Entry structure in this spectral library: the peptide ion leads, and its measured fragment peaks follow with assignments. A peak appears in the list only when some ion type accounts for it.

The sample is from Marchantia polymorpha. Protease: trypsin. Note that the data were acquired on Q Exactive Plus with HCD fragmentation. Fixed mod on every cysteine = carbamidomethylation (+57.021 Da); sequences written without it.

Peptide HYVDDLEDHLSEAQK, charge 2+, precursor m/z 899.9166
110.071 62 imm. H
129.102 27 y1-H2O
147.112 16 y1
273.135 61 a2
301.128 100 b2
346.207 17 y3
382.186 18 b3-H2O
400.197 18 b3
475.246 9 y4
515.225 17 b4
562.278 22 y5
630.250 13 b5
675.364 12 y6
727.310 14 b12++
743.337 14 b6
762.831 21 b13++
812.422 25 y7
826.856 24 b14++
831.386 40 y14++
890.905 49 parent-H2O++
987.393 19 b8
1124.444 13 b9
1151.560 22 y10-H2O
1169.567 14 y10
1237.543 17 b10
1399.615 26 y12
1498.698 51 y13
1661.762 17 y14
Estimated confidence: 99%

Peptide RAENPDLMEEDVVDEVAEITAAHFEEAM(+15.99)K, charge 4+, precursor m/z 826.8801
102.055 22 imm. E
104.053 35 imm. M
171.149 31 int. VV-CO
199.144 29 int. VV
245.076 25 int. ED
261.089 23 int. ME
342.158 15 b6++
344.144 29 int. EDV
356.107 13 int. EED-H2O
374.119 15 int. EED
398.700 15 b7++
471.229 34 b4
528.739 15 b9++
650.776 18 b11++
683.308 76 b6
732.340 24 y13++
781.878 20 y14++
796.392 100 b7
903.912 48 y16++
907.395 16 y7
921.447 14 y17-CH4SO++
927.433 56 b8
953.448 62 y17++
978.433 13 y8
1056.468 23 b9
1150.515 34 y10
1300.544 40 b11
1463.680 16 y13
Estimated confidence: 99%

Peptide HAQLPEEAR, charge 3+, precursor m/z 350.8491
102.055 5 imm. E
110.071 32 imm. H
112.087 4 imm. R-NH3
158.092 9 y1-NH3
169.084 3 b3++
175.119 26 y1
181.108 8 a2
199.107 11 int. PE-CO
209.103 52 b2
227.102 11 int. PE
229.130 6 y2-NH3
246.156 40 y2
292.145 13 y5-H2O++
301.150 30 y5++
319.151 100 b3-H2O
320.133 6 b3-NH3
337.161 69 b3
356.147 3 int. PEE
357.185 6 y3-H2O
375.198 36 y3
422.250 11 a4
433.220 3 b4-NH3
450.245 44 b4
486.230 28 y4-H2O
504.240 51 y4
584.267 3 y5-NH3
601.293 54 y5
Estimated confidence: 99%

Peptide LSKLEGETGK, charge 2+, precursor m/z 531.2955
102.055 23 imm. E
129.102 100 y1-H2O
130.086 36 y1-NH3
147.113 56 y1
204.134 23 y2
305.182 16 y3
431.236 27 y8++
474.752 17 y9++
620.287 23 y6
733.371 38 y7
Estimated confidence: 99%